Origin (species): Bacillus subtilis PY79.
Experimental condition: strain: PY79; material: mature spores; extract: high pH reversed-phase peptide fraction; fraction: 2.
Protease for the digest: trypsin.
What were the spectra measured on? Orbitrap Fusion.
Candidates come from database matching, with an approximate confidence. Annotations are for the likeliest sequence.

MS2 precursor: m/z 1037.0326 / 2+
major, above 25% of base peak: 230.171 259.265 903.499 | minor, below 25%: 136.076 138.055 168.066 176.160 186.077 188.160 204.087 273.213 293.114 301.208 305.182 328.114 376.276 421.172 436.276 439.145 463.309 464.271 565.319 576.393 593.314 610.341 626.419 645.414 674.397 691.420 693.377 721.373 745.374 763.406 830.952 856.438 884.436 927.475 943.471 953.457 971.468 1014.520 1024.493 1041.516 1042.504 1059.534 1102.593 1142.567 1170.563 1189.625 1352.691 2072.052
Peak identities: 376.276: y1+, 463.309: y2+, 576.393: y3+, 691.420: y4+, 903.499: y6+, 1102.593: y8+, 1189.625: y9+, 1352.691: y10+, 301.208: b1+, 464.271: b2+, 593.314: b3+, 721.373: b4+, 884.436: b5+, 971.468: b6+, 1042.504: b7+, 1170.563: b8+, 674.397: y4-NH3+, 953.457: b6-H2O+, 1024.493: b7-H2O+, 273.213: a1+, 436.276: a2+, 565.319: a3+, 693.377: a4+, 856.438: a5+, 943.471: a6+, 1142.567: a8+, 293.114: internal-YE, 328.114: internal-PDD, 421.172: internal-YEQ, 136.076: immonium Y, 230.171: tag ion
Best match: [+229.1629]-AYEQYSAQPDDLSK[+229.1629]
Estimated confidence: 99%
Modifications: a TMT 6/10/11-plex tag on the N-terminus and a TMT 6/10/11-plex tag on K14 | Theoretical neutral mass: 2072.0468 Da | Precursor mass error: +1.9 ppm | Intensity explained: 66% | Bonds covered: 12 of 13 | Measured neutral mass: 2072.051 Da | Order taken from the database: P9-D10